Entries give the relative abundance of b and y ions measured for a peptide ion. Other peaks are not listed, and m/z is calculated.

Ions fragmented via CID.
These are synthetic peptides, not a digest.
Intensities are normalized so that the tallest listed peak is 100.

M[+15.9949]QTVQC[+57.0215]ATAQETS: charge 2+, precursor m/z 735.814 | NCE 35
276.101=6 [b_2]
336.140=17 [y_3]
377.149=9 [b_3]
464.199=33 [y_4]
476.217=29 [b_4]
535.236=35 [y_5]
604.276=51 [b_5]
636.284=52 [y_6]
707.321=49 [y_7]
764.307=17 [b_6]
835.344=60 [b_7]
867.351=35 [y_8]
936.391=65 [b_8]
995.410=42 [y_9]
1007.428=100 [b_9]
1094.478=7 [y_10]
1135.487=46 [b_10]
1195.526=17 [y_11]
1264.530=33 [b_11]

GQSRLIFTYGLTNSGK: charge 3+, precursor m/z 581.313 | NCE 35
186.087=1 [b_2]
203.108=1 [y_4 2+]
204.134=1 [y_2]
215.114=1 [b_4 2+]
253.632=1 [y_5 2+]
273.119=1 [b_3]
291.166=3 [y_3]
310.174=3 [y_6 2+]
328.198=4 [b_6 2+]
401.732=4 [b_7 2+]
405.209=12 [y_4]
420.217=16 [y_8 2+]
429.220=5 [b_4]
452.256=21 [b_8 2+]
470.740=9 [y_9 2+]
506.257=40 [y_5]
533.788=60 [b_9 2+]
542.305=7 [b_5]
544.275=18 [y_10 2+]
562.298=100 [b_10 2+]
618.840=28 [b_11 2+]
619.341=26 [y_6]
655.389=14 [b_6]
657.359=3 [y_12 2+]
669.364=21 [b_12 2+]
676.362=69 [y_7]
726.386=6 [b_13 2+]
735.409=2 [y_13 2+]
769.902=25 [b_14 2+]
778.925=7 [y_14 2+]
798.412=3 [b_15 2+]
802.457=9 [b_7]
839.426=20 [y_8]
842.954=2 [y_15 2+]
903.505=12 [b_8]
940.473=8 [y_9]
1066.568=2 [b_9]
1087.542=3 [y_10]
1123.589=3 [b_10]
1236.674=1 [b_11]

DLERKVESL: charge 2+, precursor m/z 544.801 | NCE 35
219.134=12 [y_2]
229.118=11 [b_2]
288.174=1 [y_5 2+]
321.682=1 [b_5 2+]
348.177=4 [y_3]
358.161=3 [b_3]
366.224=12 [y_6 2+]
371.216=4 [b_6 2+]
430.745=15 [y_7 2+]
435.738=24 [b_7 2+]
447.245=3 [y_4]
479.254=26 [b_8 2+]
487.287=100 [y_8 2+]
514.262=8 [b_4]
575.340=3 [y_5]
642.357=19 [b_5]
731.441=11 [y_6]
741.425=25 [b_6]
860.484=7 [y_7]
870.468=22 [b_7]
957.500=1 [b_8]
973.568=1 [y_8]

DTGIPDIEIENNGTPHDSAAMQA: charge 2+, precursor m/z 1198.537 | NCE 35
349.154=1 [y_3]
387.187=4 [b_4]
420.191=2 [y_4]
484.240=1 [b_5]
491.228=1 [y_5]
543.238=1 [y_11 2+]
578.260=3 [y_6]
599.267=3 [b_6]
600.259=1 [y_12 2+]
657.281=1 [y_13 2+]
693.287=2 [y_7]
712.351=10 [b_7]
778.344=1 [y_15 2+]
830.346=7 [y_8]
841.394=12 [b_8]
852.397=1 [b_16 2+]
899.407=4 [y_17 2+]
927.399=100 [y_9]
953.427=3 [b_18 2+]
954.478=15 [b_9]
988.945=8 [b_19 2+]
1024.464=9 [b_20 2+]
1028.447=15 [y_10]
1061.989=11 [y_20 2+]
1083.520=25 [b_10]
1085.468=29 [y_11]
1090.500=31 [y_21 2+]
1141.024=3 [y_22 2+]
1199.511=1 [y_12]
1311.606=9 [b_12]
1313.554=33 [y_13]
1368.628=9 [b_13]
1442.596=44 [y_14]
1469.675=26 [b_14]
1555.681=31 [y_15]
1566.728=1 [b_15]
1684.723=38 [y_16]
1703.787=2 [b_16]
1797.807=10 [y_17]
1818.814=4 [b_17]
1905.846=3 [b_18]
1912.834=2 [y_18]
1976.883=7 [b_19]

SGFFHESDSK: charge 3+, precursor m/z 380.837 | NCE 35
145.061=17 [b_2]
147.113=4 [y_1]
175.090=4 [y_3 2+]
234.145=36 [y_2]
283.127=2 [y_5 2+]
288.632=9 [b_5 2+]
292.129=14 [b_3]
349.172=4 [y_3]
351.656=13 [y_6 2+]
353.153=10 [b_6 2+]
425.190=63 [y_7 2+]
436.204=4 [y_4]
439.198=9 [b_4]
454.183=49 [b_8 2+]
497.699=3 [b_9 2+]
498.725=88 [y_8 2+]
527.235=100 [y_9 2+]
565.246=6 [y_5]
576.257=1 [b_5]
702.305=2 [y_6]
705.299=1 [b_6]
792.331=1 [b_7]
849.374=1 [y_7]

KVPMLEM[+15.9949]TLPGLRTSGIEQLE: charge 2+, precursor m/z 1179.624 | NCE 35
389.203=1 [y_3]
456.264=1 [b_4]
518.246=1 [y_4]
569.348=2 [b_5]
573.312=1 [y_10 2+]
607.320=1 [b_11 2+]
631.330=1 [y_5]
650.349=1 [y_12 2+]
688.351=2 [y_6]
698.391=5 [b_6]
741.912=1 [b_13 2+]
757.415=1 [y_14 2+]
775.383=2 [y_7]
792.436=1 [b_14 2+]
830.932=3 [y_15 2+]
835.952=3 [b_15 2+]
845.426=2 [b_7]
864.463=2 [b_16 2+]
876.431=3 [y_8]
895.454=2 [y_16 2+]
921.005=5 [b_17 2+]
946.474=3 [b_8]
951.996=3 [y_17 2+]
985.526=11 [b_18 2+]
1017.516=5 [y_18 2+]
1032.532=23 [y_9]
1049.555=14 [b_19 2+]
1059.558=24 [b_9]
1066.042=52 [y_19 2+]
1106.097=43 [b_20 2+]
1115.577=18 [y_20 2+]
1145.616=3 [y_10]
1202.638=7 [y_11]
1213.632=2 [b_11]
1299.690=100 [y_12]
1326.716=5 [b_12]
1412.774=12 [y_13]
1482.817=4 [b_13]
1513.822=10 [y_14]
1583.865=1 [b_14]
1660.857=20 [y_15]
1670.897=1 [b_15]
1727.918=1 [b_16]
1789.900=4 [y_16]
1841.002=2 [b_17]
1902.984=2 [y_17]
1970.045=1 [b_18]

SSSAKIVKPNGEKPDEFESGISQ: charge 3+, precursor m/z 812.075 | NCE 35
234.108=3 [y_2]
262.103=1 [b_3]
333.140=1 [b_4]
337.198=1 [b_7 2+]
347.193=1 [y_3]
401.245=1 [b_8 2+]
404.214=1 [y_4]
461.235=1 [b_5]
491.246=2 [y_5]
574.320=3 [b_6]
599.825=2 [b_12 2+]
620.289=1 [y_6]
663.872=11 [b_13 2+]
673.388=8 [b_7]
683.312=1 [y_12 2+]
767.357=2 [y_7]
768.844=3 [y_14 2+]
769.912=8 [b_15 2+]
801.483=5 [b_8]
817.371=1 [y_15 2+]
834.434=4 [b_16 2+]
881.418=2 [y_16 2+]
896.400=3 [y_8]
898.536=1 [b_9]
907.968=8 [b_17 2+]
930.952=3 [y_17 2+]
972.489=19 [b_18 2+]
987.494=7 [y_18 2+]
1011.427=1 [y_9]
1012.579=1 [b_10]
1016.005=9 [b_19 2+]
1044.516=16 [b_20 2+]
1051.542=4 [y_19 2+]
1069.600=1 [b_11]
1087.060=8 [y_20 2+]
1101.058=100 [b_21 2+]
1108.479=4 [y_10]
1130.576=2 [y_21 2+]
1144.574=42 [b_22 2+]
1198.643=2 [b_12]
1236.574=1 [y_11]
1326.738=1 [b_13]
1365.617=1 [y_12]
1422.638=1 [y_13]
1423.790=1 [b_14]
1536.681=1 [y_14]
1538.817=1 [b_15]
1633.734=1 [y_15]
1667.860=1 [b_16]

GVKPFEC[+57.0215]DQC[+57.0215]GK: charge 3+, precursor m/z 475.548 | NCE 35
143.100=1 [b_3 2+]
147.113=1 [y_1]
157.097=5 [b_2]
204.134=2 [y_2]
246.615=1 [y_4 2+]
265.160=1 [b_5 2+]
285.192=1 [b_3]
304.129=2 [y_5 2+]
329.682=10 [b_6 2+]
364.165=4 [y_3]
382.245=1 [b_4]
384.144=16 [y_6 2+]
409.697=10 [b_7 2+]
448.665=3 [y_7 2+]
467.210=6 [b_8 2+]
492.223=5 [y_4]
522.200=1 [y_8 2+]
529.313=3 [b_5]
531.240=2 [b_9 2+]
570.726=15 [y_9 2+]
607.250=14 [y_5]
611.255=3 [b_10 2+]
634.774=100 [y_10 2+]
639.766=2 [b_11 2+]
658.356=8 [b_6]
684.308=1 [y_11 2+]
767.281=10 [y_6]
818.387=1 [b_7]
896.324=1 [y_7]
933.413=1 [b_8]
1043.392=1 [y_8]
1061.472=1 [b_9]
1140.445=1 [y_9]